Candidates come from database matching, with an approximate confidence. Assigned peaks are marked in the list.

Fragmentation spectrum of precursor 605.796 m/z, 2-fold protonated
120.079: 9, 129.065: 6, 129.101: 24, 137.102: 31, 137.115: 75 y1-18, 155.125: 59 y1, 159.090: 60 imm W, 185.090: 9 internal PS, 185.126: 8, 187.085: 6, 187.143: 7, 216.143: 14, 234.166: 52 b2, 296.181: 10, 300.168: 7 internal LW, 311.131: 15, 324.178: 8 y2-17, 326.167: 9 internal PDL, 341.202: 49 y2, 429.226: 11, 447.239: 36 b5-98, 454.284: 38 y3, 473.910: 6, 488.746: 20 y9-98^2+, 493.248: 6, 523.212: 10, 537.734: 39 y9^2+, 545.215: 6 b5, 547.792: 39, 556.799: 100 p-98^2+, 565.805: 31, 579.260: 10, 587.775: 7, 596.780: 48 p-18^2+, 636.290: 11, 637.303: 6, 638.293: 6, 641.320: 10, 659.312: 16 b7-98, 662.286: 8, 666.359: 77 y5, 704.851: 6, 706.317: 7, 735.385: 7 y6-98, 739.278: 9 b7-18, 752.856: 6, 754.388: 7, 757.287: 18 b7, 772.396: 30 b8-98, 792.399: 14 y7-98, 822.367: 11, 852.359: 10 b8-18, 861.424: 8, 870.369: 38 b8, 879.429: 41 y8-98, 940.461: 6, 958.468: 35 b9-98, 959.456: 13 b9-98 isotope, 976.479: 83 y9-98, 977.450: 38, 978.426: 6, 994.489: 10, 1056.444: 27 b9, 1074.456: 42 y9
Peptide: K(+8.01)PSGS(+79.97)PDLWK(+8.01)
Confidence: very high
Modified residues: a heavy SILAC label on K1, phosphorylation on S5 and a heavy SILAC label on K10
Calculated mass: 1209.5766 Da
Cleavages seen: 6 of 9
From protein: Chromosome alignment-maintaining phosphoprotein 1 (CHAMP1, Q96JM3)
Residues: 441-450

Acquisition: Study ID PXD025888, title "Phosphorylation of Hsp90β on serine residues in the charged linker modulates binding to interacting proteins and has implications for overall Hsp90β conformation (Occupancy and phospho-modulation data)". The biological source of the sample is Homo sapiens. Recorded on Orbitrap Fusion.